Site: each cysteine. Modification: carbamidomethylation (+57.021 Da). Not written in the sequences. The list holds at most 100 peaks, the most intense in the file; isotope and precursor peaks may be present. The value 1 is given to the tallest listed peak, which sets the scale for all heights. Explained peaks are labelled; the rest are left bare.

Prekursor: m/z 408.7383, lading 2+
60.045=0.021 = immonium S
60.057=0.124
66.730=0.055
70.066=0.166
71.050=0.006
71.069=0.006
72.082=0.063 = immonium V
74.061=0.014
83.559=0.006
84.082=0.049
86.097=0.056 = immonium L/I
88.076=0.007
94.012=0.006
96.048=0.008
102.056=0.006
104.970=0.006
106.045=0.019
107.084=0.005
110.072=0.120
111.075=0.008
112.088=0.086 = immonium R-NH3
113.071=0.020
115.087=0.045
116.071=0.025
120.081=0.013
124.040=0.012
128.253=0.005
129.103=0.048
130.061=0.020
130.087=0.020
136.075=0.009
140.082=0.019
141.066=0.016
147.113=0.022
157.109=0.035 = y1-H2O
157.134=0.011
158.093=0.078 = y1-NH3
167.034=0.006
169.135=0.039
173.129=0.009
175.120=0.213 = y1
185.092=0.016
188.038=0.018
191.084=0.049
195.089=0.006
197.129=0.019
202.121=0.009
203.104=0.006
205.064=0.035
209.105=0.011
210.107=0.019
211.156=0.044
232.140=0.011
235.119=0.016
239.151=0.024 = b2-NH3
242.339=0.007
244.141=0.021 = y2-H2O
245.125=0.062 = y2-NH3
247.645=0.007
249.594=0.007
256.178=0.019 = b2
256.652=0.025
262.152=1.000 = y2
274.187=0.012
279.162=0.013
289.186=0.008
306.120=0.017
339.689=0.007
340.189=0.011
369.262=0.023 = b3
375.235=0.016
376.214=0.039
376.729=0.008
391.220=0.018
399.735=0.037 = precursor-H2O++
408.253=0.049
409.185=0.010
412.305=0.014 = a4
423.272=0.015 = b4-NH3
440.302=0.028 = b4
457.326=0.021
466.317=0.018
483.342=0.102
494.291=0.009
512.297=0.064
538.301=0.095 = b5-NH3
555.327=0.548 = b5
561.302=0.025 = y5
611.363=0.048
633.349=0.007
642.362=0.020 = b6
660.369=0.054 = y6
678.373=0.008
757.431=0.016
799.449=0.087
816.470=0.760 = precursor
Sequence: RVLADSR (confidence 0.99)
Mods: none
Calculated monoisotopic mass: 815.4613 Da
Precursor error: +0.9 ppm
Share of listed intensity explained: 64%
From protein: Linear gramicidin synthase subunit B (lgrB1, A0ABY3YSQ8)
Organism: Streptomyces rimosus
Precursor neutral mass: 815.462 Da

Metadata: The sample was obtained from Streptomyces rimosus subsp. rimosus. Enzymatic digestion was performed using trypsin. Spectra from Q Exactive HF. These are deconvoluted peaks, so an ion of higher charge, the precursor included, can appear at its 1+ m/z.